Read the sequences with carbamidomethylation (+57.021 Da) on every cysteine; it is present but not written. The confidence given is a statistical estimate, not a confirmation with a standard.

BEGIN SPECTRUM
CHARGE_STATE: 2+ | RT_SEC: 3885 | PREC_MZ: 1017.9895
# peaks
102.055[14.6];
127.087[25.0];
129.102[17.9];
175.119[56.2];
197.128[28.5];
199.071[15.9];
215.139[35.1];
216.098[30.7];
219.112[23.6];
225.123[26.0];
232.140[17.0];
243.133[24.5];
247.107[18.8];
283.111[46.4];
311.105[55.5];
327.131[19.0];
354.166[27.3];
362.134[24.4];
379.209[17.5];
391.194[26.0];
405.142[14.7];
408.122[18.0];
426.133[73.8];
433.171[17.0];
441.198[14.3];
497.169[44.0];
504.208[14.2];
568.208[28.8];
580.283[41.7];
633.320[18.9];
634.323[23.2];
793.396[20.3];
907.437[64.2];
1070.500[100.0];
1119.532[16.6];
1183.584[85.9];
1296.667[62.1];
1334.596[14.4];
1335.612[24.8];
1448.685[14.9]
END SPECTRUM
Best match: M(+15.99)YDAAK(+43.01)LLYNNVSNFGR (secure)
Calculated mass: 2033.9629 Da
Share of listed intensity explained: 64%
Cleavages seen: 13 of 16
Taxon: Homo sapiens
Observed mass: 2033.964 Da
Residues the ladder does not order: M1-Y2, N11-V12, S13-N14
Fragment matches: 175.12: y1; 232.14: y2; 247.11: b2-CH4SO; 283.11: a2; 311.11: b2; 362.13: b3-CH4SO; 379.21: y3; 408.12: b3-H2O; 426.13: b3; 433.17: b4-CH4SO; 497.17: b4; 504.21: b5-CH4SO; 568.21: b5; 580.28: y5; 793.40: y7; 907.44: y8; 1070.50: y9; 1183.58: y10; 1296.67: y11

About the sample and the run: In terms of species, the sample is from Homo sapiens. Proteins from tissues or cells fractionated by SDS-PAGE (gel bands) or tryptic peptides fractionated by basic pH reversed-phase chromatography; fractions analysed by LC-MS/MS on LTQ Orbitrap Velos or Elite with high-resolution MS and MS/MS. Sample conditions: clinical group: histologically normal; time: adult; material: CD4+ T cells; extract: SDS-PAGE gel protein fractionation; method: gel fractionation, LTQ Orbitrap Velos; fraction: 38. For digestion, trypsin was used. Fragmentation method: HCD.